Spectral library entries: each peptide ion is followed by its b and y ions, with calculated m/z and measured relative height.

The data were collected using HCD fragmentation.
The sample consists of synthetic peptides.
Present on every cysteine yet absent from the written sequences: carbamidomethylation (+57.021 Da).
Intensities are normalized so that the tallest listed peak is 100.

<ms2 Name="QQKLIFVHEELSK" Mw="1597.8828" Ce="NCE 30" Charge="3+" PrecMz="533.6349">
<mzs>147.113 234.145 257.124 347.229 371.690 421.224 476.271 494.759 498.303 551.301 605.314 607.843 671.890 742.373 841.441 988.510</mzs>
<intensities>60 33 8 14 100 19 20 32 7 23 68 28 36 93 34 17</intensities>
<ion>"y1" "y2" "b2" "y3" "y6++" "y7++" "y4" "y8++" "b4" "y9++" "y5" "y10++" "y11++" "y6" "y7" "y8"</ion>
</ms2>

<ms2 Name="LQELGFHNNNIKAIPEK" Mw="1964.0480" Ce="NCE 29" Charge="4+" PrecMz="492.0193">
<mzs>147.113 187.108 242.150 276.155 343.216 371.193 373.208 426.570 456.779 470.249 475.593 484.277 486.292 494.600 513.801 527.259 531.623 532.295 541.298 557.329 563.974 570.822 575.309 584.281 606.988 617.995 639.352 685.424 712.886 740.389 741.397 797.939 1140.637 1167.554</mzs>
<intensities>50 2 46 6 7 10 71 12 3 3 5 3 11 37 5 3 2 48 5 24 10 21 100 11 17 42 44 31 7 5 45 18 4 2</intensities>
<ion>"y1" "y3++" "b2" "y2" "y6++" "b3" "y3" "y11+++" "y8++" "b12+++" "y12+++" "b4" "y4" "y13+++" "y9++" "b9++" "b14+++" "y14+++" "b5" "y5" "b15+++" "y10++" "y15+++" "b10++" "b16+++" "y16+++" "y11++" "y6" "y12++" "b13++" "y13++" "y14++" "y10" "b10"</ion>
</ms2>

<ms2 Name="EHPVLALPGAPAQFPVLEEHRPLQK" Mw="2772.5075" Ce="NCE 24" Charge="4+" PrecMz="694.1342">
<mzs>147.113 267.109 275.171 324.179 364.162 380.721 389.738 429.248 449.258 454.259 457.758 463.230 485.308 493.277 498.281 518.780 540.967 541.803 575.322 576.314 577.322 596.997 620.676 624.857 639.683 641.351 641.409 647.351 672.034 673.383 709.729 714.885 746.917 760.435 778.468 810.946 836.476 846.465 857.488 894.991 907.511 914.509 930.510 959.021 985.547 998.531 1007.547 1036.553 1064.089 1099.608 1149.637 1153.636 1156.150 1248.706 1345.759 1492.827</mzs>
<intensities>1 5 1 2 1 4 1 4 1 1 14 2 2 7 1 1 1 1 1 5 2 82 6 1 1 1 1 39 100 14 2 1 10 57 1 10 1 8 1 87 1 10 4 12 16 1 25 1 1 1 1 1 1 1 2 1</intensities>
<ion>"y1" "b2" "y2" "b6++" "b3" "b7++" "y6++" "b8++" "y11+++" "y7++" "b9++" "b4" "y4" "b10++" "y12+++" "y8++" "y13+++" "b11++" "y9++" "b5" "b12++" "y15+++" "y16+++" "y10++" "y17+++" "b13++" "y5" "b6" "y18+++" "y11++" "y19+++" "b14++" "y12++" "b7" "y6" "y13++" "y23+++" "y14++" "b8" "y15++" "y7" "b9" "y16++" "y17++" "b10" "b19++" "y18++" "y8" "y19++" "y20++" "y9" "b12" "y21++" "y10" "y11" "y12"</ion>
</ms2>

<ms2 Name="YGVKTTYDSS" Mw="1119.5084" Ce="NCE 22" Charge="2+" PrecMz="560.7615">
<mzs>106.050 193.082 221.092 308.109 320.160 407.211 448.255 450.719 464.724 471.172 508.240 549.303 572.220 650.351 673.268 801.362 813.414 900.431 928.441 957.452 1015.473</mzs>
<intensities>26 79 25 13 11 1 4 2 48 6 100 5 2 13 3 15 31 11 92 14 28</intensities>
<ion>"y1" "y2" "b2" "y3" "b3" "b7++" "b4" "y8++" "b8++" "y4" "b9++" "b5" "y5" "b6" "y6" "y7" "b7" "y8" "b8" "y9" "b9"</ion>
</ms2>

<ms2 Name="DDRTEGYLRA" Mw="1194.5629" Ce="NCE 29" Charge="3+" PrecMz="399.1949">
<mzs>180.124 194.085 231.061 244.609 246.156 261.655 290.166 309.130 337.641 359.240 387.162 483.262 488.210 522.303 540.775 553.765 579.325 617.253 674.274 708.367 837.337</mzs>
<intensities>2 1 4 1 18 8 1 3 1 100 13 20 17 26 17 1 62 11 21 3 2</intensities>
<ion>"y3++" "b3++" "b2" "b4++" "y2" "y4++" "y5++" "b5++" "b6++" "y3" "b3" "y8++" "b4" "y4" "y9++" "b9++" "y5" "b5" "b6" "y6" "b7"</ion>
</ms2>

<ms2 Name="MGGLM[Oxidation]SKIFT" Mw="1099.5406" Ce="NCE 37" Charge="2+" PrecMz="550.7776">
<mzs>120.066 189.069 246.091 267.134 359.175 428.236 506.210 508.313 593.242 595.345 721.337 742.380 834.421 969.507</mzs>
<intensities>100 55 96 61 24 4 21 15 8 29 31 26 28 10</intensities>
<ion>"y1" "b2" "b3" "y2" "b4" "y7++" "b5" "y4" "b6" "y5" "b7" "y6" "b8" "y9"</ion>
</ms2>

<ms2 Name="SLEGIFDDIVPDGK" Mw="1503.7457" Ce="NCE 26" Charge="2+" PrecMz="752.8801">
<mzs>147.113 201.123 204.134 319.161 330.166 387.187 416.214 500.271 503.248 515.282 559.790 628.366 647.340 652.822 709.364 743.393 762.367 858.420 877.394 990.478 1005.489 1089.546 1118.573 1175.594 1304.637</mzs>
<intensities>1 21 8 4 6 19 100 10 1 12 1 4 3 4 1 8 2 17 4 5 59 6 5 20 10</intensities>
<ion>"y1" "b2" "y2" "y3" "b3" "b4" "y4" "b5" "y9++" "y5" "y10++" "y6" "b6" "y12++" "y13++" "y7" "b7" "y8" "b8" "b9" "y9" "b10" "y10" "y11" "y12"</ion>
</ms2>

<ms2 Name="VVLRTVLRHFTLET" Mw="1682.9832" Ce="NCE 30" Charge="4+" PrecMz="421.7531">
<mzs>120.066 199.144 407.924 441.607 469.319 537.848 569.377 611.383 661.906 718.448 937.631</mzs>
<intensities>100 13 4 22 14 61 3 30 86 31 3</intensities>
<ion>"y1" "b2" "b10+++" "b11+++" "b8++" "b9++" "b5" "b10++" "b11++" "b12++" "b8"</ion>
</ms2>

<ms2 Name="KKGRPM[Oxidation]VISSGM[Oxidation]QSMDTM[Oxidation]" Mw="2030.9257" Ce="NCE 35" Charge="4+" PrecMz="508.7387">
<mzs>129.102 166.053 257.197 267.101 314.219 338.536 357.708 382.128 407.242 435.565 463.784 507.300 513.168 550.816 579.327 652.844 716.874 760.390 926.560 1157.646</mzs>
<intensities>58 71 1 20 1 1 1 5 6 2 13 7 1 7 100 10 3 2 1 2</intensities>
<ion>"b2++" "y1" "b2" "y2" "b3" "b9+++" "b6++" "y3" "b7++" "b12+++" "b8++" "b9++" "y4" "b10++" "b11++" "b12++" "b13++" "b14++" "b8" "b11"</ion>
</ms2>

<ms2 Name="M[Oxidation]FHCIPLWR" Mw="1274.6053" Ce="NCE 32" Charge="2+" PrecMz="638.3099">
<mzs>175.119 295.111 361.198 432.170 474.282 491.258 564.792 571.335 592.201 684.419 705.285 844.450 981.509 1128.577</mzs>
<intensities>29 5 8 18 4 91 9 90 15 39 9 100 46 9</intensities>
<ion>"y1" "b2" "y2" "b3" "y3" "y7++" "y8++" "y4" "b4" "y5" "b5" "y6" "y7" "y8"</ion>
</ms2>